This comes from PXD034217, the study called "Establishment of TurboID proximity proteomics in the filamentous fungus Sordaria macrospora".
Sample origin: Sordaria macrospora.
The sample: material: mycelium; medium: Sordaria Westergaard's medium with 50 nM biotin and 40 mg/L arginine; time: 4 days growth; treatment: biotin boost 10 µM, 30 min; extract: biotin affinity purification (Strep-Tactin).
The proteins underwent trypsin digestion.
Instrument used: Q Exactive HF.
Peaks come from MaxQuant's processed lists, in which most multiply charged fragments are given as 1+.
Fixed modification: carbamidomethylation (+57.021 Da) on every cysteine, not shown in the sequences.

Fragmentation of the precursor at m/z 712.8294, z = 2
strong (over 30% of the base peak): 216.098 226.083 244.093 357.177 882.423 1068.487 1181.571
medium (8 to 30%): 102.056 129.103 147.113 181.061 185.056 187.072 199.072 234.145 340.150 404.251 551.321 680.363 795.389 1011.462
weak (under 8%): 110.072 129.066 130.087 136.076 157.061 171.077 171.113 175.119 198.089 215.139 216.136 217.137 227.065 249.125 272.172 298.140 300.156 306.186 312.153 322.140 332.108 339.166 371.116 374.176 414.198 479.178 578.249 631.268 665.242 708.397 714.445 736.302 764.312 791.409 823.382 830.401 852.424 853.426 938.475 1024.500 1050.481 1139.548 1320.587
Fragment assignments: y1 +K at 147.11 | y2 +S at 234.15 | y4 +VA at 404.25 | y5 +F at 551.32 | y6 +E at 680.36 | y7 +D at 795.39 | y8 +S at 882.42 | y9 +E at 1011.46 | y10 +G at 1068.49 | y11 +L at 1181.57 | b2 +NE at 244.09 | b3 +L at 357.18 | b4 +G at 414.20 | y1-H2O at 129.10 | y1-NH3 at 130.09 | y2-H2O at 216.14 | y10-H2O at 1050.48 | b2-H2O at 226.08 | b2-NH3 at 227.07 | b3-H2O at 339.17 | b3-NH3 at 340.15 | a2 at 216.10 | internal LG at 171.11 | internal GE at 187.07 | internal ELG at 300.16 | internal ESD at 332.11 | internal SDEF at 479.18 | Imm-E at 102.06
Peptide call: NELGESDEFVASK, probability 99%
Modified residues: none
Molecular formula: C60H93N15O25
Calculated monoisotopic mass: 1423.6467 Da
Matched intensity: 75%
Bonds covered: 10 of 12
Protein: Triosephosphate isomerase (SMACR_02004, A0A8S8ZJU5)
Location: 100-112
Species: Sordaria macrospora
Observed mass: 1423.644 Da